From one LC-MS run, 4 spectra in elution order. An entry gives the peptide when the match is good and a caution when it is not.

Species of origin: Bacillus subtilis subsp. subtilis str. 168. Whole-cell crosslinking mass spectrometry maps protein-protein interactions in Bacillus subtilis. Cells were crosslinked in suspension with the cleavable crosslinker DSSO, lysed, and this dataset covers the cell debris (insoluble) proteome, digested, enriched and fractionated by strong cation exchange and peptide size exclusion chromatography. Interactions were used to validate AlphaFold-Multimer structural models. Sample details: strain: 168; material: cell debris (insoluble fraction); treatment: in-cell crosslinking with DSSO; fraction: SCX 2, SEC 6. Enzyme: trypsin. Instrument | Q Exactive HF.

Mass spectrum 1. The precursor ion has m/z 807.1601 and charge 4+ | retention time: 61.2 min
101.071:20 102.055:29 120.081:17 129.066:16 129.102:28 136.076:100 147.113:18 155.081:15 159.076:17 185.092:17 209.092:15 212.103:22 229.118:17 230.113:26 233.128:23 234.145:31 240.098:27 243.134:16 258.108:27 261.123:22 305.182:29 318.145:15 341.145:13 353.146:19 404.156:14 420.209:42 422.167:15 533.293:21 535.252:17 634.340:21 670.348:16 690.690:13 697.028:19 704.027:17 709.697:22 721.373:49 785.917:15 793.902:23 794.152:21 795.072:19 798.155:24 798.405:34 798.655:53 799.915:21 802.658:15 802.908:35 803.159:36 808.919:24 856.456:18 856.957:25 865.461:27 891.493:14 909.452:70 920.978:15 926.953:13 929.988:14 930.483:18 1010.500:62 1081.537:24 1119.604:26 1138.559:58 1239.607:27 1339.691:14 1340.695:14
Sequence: QPGSSIKPLLDYGPYIEQTGATTSSTIDASK
Conf.: near certain, 99%
Fragment matches:
- 147.113: y1 +K
- 234.145: y2 +S
- 305.182: y3 +A
- 420.209: y4 +D
- 533.293: y5 +I
- 634.340: y6 +T
- 721.373: y7 +S
- 909.452: y9 +TS
- 1010.500: y10 +T
- 1081.537: y11 +A
- 1138.559: y12 +G
- 1239.607: y13 +T
- 808.919: b15^2
- 865.461: b16^2 +I
- 929.988: b17^2 +E
- 129.102: y1-H2O
- 209.092: b2-NH3
- 353.146: b4-NH3
- 891.493: b9-NH3
- 1119.604: b11-NH3
- 1339.691: b13-NH3
- 670.348: b13-NH3^2
- 799.915: b15-H2O^2
- 856.456: b16-H2O^2
- 920.978: b17-H2O^2
- 101.071: a1
- 802.658: p-H2O^4
- 802.908: p-NH3^4
- 129.066: int GA
- 155.081: int PG
- 159.076: int TG
- 212.103: int QT-H2O
- 229.118: int LD
- 230.113: int QT
- 233.128: int PY-CO
- 240.098: int EQ-H2O
- 243.134: int IE
- 258.108: int EQ
- 261.123: int PY
- 318.145: int YGP
- 102.055: immonium E
- 136.076: immonium Y
- 803.159: p-NH3^4+i
- 856.957: b16-H2O^2+i
- 930.483: b17^2+i
- 1340.695: b13-NH3+i

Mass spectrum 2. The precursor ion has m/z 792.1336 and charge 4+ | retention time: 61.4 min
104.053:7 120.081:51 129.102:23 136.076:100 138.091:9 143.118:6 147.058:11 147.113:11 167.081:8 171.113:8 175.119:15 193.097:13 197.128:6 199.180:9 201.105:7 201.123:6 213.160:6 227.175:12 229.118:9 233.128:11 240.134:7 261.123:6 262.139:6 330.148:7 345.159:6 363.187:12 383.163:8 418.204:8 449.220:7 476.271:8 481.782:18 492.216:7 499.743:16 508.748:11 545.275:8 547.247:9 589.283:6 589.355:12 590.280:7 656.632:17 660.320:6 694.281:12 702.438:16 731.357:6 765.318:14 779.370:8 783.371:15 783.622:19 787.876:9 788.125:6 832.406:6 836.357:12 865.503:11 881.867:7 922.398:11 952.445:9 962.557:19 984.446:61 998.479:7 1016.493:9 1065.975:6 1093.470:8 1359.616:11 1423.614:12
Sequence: GYASPYM[+15.9949]VTDSDKMEAVLDNPYILITDK
Conf.: toss-up, 45%
Could also be: GYASPYMVTDSDKM[+15.9949]EAVLDNPYILITDK [toss-up, 40%]
These differ only in where the modification sits.
Fragment matches (top candidate):
- 147.113: y1 +K
- 262.139: y2 +D
- 363.187: y3 +T
- 476.271: y4 +I
- 589.355: y5 +L
- 702.438: y6 +I
- 865.503: y7 +Y
- 962.557: y8 +P
- 481.782: y8^2
- 881.867: b16^2
- 129.102: y1-H2O
- 922.398: b17-H2O^2
- 1093.470: b20-H2O^2
- 193.097: a2
- 787.876: p-NH3^4
- 104.053: immonium M
- 136.076: immonium Y
- 788.125: p-NH3^4+i

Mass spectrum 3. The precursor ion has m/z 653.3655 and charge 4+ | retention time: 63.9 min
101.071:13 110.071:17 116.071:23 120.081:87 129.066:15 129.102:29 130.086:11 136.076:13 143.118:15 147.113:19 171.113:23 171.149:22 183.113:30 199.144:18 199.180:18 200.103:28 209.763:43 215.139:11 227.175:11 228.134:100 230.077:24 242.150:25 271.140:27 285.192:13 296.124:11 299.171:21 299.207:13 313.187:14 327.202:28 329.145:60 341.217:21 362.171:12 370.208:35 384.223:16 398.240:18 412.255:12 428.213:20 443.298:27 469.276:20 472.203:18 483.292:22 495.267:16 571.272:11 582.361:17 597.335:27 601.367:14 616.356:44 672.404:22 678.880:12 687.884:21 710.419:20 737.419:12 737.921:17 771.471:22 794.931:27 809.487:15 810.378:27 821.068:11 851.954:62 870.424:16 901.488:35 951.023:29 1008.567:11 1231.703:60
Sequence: GAVIAAGAIVVNDVEPYTVVAGTPAKK
Conf.: very likely, 85%
Fragment matches:
- 147.113: y1 +K
- 443.298: y4 +PAK
- 601.367: y6 +GT
- 672.404: y7 +A
- 771.471: y8 +V
- 1231.703: y12
- 616.356: y12^2
- 129.066: b2 +GA
- 228.134: b3 +V
- 341.217: b4 +I
- 412.255: b5 +A
- 483.292: b6 +A
- 129.102: y1-H2O
- 130.086: y1-NH3
- 101.071: a2
- 200.103: int AAG
- 242.150: int GAI
- 271.140: int AAGA
- 313.187: int VVN
- 327.202: int VVAG
- 329.145: int VND
- 362.171: int PYT
- 398.240: int TPAK
- 428.213: int VVND
- 136.076: immonium Y

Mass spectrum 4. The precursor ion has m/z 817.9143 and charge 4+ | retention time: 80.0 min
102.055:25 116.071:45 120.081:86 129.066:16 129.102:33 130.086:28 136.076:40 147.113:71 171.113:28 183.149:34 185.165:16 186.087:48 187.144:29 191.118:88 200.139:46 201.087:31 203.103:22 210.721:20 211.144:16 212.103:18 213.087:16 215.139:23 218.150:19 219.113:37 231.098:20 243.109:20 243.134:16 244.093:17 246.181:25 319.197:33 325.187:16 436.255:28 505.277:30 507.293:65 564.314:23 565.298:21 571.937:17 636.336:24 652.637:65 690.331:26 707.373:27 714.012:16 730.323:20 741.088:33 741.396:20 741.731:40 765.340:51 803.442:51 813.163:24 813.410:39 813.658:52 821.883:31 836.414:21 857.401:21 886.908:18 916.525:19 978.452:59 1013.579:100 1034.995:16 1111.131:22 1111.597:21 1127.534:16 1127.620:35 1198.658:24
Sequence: YPSM[+15.9949]FEPVHGSAPDIAGQGLANPIGQIWTAK
Conf.: very likely, 90%
Fragment matches:
- 147.113: y1 +K
- 218.150: y2 +A
- 319.197: y3 +T
- 505.277: y4 +W
- 803.442: y7 +GQI
- 916.525: y8 +I
- 1013.579: y9 +P
- 507.293: y9^2
- 1127.620: y10 +N
- 564.314: y10^2
- 1198.658: y11 +A
- 886.908: b17^2
- 129.102: y1-H2O
- 130.086: y1-NH3
- 200.139: y2-H2O
- 813.410: p-H2O^4
- 813.658: p-NH3^4
- 243.109: int GQG
- 325.187: int NPI
- 102.055: immonium E
- 120.081: immonium F
- 136.076: immonium Y